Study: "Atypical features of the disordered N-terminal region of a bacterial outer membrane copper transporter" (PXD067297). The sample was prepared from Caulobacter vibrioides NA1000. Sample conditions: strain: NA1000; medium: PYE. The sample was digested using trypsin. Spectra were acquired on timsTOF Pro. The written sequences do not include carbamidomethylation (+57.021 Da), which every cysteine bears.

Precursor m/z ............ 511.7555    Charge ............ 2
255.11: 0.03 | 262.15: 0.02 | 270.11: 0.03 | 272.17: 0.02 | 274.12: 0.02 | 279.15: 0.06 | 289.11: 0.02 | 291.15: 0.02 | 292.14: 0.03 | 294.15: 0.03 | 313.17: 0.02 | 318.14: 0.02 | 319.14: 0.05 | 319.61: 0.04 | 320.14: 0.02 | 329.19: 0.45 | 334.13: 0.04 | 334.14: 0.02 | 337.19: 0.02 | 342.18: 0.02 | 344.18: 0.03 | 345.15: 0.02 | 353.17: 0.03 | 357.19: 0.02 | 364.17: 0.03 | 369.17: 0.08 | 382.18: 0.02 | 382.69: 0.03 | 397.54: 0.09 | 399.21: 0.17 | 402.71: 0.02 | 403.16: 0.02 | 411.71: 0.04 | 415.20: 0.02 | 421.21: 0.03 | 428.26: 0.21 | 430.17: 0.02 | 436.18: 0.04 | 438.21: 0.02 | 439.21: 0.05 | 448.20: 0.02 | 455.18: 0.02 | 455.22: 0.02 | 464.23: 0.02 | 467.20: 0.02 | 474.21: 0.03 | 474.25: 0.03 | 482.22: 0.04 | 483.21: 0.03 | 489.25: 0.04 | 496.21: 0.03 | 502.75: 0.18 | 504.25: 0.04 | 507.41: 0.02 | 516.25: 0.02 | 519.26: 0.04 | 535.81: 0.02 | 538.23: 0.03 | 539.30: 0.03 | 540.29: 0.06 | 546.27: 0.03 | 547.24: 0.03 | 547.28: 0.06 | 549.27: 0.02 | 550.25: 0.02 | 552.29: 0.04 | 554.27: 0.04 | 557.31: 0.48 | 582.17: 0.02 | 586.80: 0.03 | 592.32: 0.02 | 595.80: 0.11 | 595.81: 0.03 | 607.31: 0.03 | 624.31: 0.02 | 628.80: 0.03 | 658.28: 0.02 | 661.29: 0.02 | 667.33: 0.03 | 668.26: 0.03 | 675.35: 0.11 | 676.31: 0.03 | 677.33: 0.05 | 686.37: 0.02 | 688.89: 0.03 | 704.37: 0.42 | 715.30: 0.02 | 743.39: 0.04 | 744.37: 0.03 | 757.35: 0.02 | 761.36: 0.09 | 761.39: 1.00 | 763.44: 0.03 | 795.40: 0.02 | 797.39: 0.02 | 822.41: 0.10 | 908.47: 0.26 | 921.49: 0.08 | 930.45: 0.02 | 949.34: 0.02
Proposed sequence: GGFGFEVGPR (firm)
Chemical formula: C47H67N13O13
Calculated monoisotopic mass: 1021.4981 Da
Matched intensity: 54%
Protein: NAD(P)H-quinone reductase (CCNA_00279, A0A0H3C375)
Location: 107-116
Organism: Caulobacter vibrioides
Observed mass: 1021.496 Da
Order not shown by the fragments: P9-R10
Fragment assignments: 272.17 y2+, 329.19 y3+, 428.26 y4+, 557.31 y5+, 704.37 y6+, 761.39 y7+, 908.47 y8+, 319.14 b4+, 539.30 y5-H2O+, 686.37 y6-H2O+, 344.18 y6-NH3++, 743.39 y7-H2O+, 744.37 y7-NH3+, 474.25 y9-H2O++, 448.20 b5-H2O+, 676.31 b7-H2O+, 291.15 a4+, 502.75 p-H2O++, 334.14 internal-GFE